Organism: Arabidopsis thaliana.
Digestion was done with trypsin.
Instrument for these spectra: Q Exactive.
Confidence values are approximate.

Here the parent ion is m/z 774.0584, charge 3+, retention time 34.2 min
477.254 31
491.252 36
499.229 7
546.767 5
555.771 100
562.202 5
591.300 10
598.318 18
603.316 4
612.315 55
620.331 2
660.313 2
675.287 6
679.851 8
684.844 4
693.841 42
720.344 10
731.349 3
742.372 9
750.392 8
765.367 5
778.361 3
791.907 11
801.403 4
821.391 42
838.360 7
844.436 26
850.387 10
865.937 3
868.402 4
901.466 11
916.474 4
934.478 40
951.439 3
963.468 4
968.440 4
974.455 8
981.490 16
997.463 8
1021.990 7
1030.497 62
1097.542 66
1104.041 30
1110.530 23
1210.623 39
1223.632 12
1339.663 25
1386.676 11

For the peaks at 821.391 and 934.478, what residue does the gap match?
The spacing of 113.087 matches leucine or isoleucine (L/I), whose residue mass is 113.084.

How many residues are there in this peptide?
A total of 20 residues.

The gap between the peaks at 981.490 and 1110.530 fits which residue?
Here the gap is 129.040, a match for glutamate (E) with its residue mass of 129.043.

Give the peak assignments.
y5+ 591.300, y6+ +E 720.344, y7+ +T 821.391, y8+ +I 934.478, y9+ +Y 1097.542, y10+ +I 1210.623, y11+ +E 1339.663, y18++ 1030.497, y19++ +F 1104.041, b8+ 844.436, b9+ +H 981.490, b9++ 491.252, b10+ +E 1110.530, b10++ 555.771, b11+ +I 1223.632, b11++ 612.315, b12+ +Y 1386.676, b12++ 693.841, b13++ +I 750.392, y8-H2O+ 916.474, y13-H2O++ 765.367, b9-H2O+ 963.468, b10-H2O++ 546.767, b11-H2O++ 603.316, b12-H2O++ 684.844, b14-H2O++ 791.907, b18-H2O++ 1021.990

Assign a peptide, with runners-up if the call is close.
IFSGRPDAHEIYITETDDIK
Posterior probability: 99%